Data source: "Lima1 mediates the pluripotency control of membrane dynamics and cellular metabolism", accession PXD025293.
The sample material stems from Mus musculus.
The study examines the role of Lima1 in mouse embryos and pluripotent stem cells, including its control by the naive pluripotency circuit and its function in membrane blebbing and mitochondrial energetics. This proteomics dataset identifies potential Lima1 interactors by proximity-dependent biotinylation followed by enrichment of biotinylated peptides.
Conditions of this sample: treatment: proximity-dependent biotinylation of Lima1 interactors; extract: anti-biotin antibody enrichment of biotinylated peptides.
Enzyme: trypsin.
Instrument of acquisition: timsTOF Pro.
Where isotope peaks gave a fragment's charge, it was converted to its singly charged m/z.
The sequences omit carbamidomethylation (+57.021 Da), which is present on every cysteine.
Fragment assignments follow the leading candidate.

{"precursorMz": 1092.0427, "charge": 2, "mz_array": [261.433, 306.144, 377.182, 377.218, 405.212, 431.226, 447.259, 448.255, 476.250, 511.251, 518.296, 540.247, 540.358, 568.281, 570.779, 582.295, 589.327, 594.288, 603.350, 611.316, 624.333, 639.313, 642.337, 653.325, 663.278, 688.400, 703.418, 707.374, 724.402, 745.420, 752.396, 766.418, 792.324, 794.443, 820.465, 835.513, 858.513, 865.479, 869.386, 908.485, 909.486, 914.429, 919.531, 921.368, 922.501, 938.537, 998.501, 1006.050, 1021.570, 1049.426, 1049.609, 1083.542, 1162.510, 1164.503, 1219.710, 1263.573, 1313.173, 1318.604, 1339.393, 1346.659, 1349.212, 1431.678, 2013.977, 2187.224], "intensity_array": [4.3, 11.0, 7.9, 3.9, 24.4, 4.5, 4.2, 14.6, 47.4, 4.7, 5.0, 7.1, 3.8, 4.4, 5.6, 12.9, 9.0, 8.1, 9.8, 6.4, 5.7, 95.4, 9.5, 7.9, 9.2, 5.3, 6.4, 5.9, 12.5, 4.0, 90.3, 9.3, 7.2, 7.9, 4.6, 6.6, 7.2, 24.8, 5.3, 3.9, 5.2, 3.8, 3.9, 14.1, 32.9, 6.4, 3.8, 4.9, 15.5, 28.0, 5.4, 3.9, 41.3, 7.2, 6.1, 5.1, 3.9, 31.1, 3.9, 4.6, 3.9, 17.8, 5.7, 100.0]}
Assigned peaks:
y5	663.278
y6 +E	792.324
y7 +E	921.368
y8 +Q	1049.426
y9 +L	1162.510
y11 +GV	1318.604
y12 +L	1431.678
b4	405.212
b5 +A	476.250
b6 +Y	639.313
b7 +I	752.396
b8 +L	865.479
b9 +G	922.501
b10 +V	1021.570
a4	377.218
a5	448.255
a6	611.316
a7	724.402
internal YAA	306.144
internal YILG	447.259
Matches:
1. AVYAAYILGVLQEEEEEEK	firm
Intensity explained: 60% | Protein match: Coiled-coil domain-containing protein 43 (Ccdc43, Q9CR29) | Species: Mus musculus | Neutral mass: 2182.071 Da